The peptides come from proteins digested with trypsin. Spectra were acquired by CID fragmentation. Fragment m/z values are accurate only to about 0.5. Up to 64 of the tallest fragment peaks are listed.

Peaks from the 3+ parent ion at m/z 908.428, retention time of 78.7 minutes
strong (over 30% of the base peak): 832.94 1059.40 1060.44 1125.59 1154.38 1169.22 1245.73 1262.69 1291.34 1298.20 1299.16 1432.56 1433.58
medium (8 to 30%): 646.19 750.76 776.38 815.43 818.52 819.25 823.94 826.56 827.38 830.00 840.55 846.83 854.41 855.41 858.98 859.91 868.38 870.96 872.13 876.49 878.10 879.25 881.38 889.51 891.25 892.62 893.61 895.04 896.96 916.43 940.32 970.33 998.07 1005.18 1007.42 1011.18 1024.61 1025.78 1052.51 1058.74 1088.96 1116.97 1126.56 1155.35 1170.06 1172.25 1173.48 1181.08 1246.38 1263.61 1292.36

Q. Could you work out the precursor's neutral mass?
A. A neutral mass of 2722.262 Da follows from (m/z − 1.00728) × 3.

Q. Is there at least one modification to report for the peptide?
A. Nope.

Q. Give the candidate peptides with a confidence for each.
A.
- KAYEDAAEEFHPYIPFFATFDSK | very strong

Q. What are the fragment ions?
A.
- b11^2, 646.19
- b13^2 or y13-H2O^2, 776.38
- y7, 815.43
- b14^2, 832.94
- y14^2, 858.98
- b8, 878.10
- b15^2, 881.38
- b9, 1007.42
- y9, 1059.40
- y9 iso1, 1060.44
- b10, 1154.38
- b10 iso1, 1155.35
- y20^2, 1181.08
- b21^2, 1245.73
- y21^2, 1262.69
- b11, 1291.34
- b11 iso1, 1292.36
- y22^2, 1298.20
- y12, 1432.56
- y12 iso1, 1433.58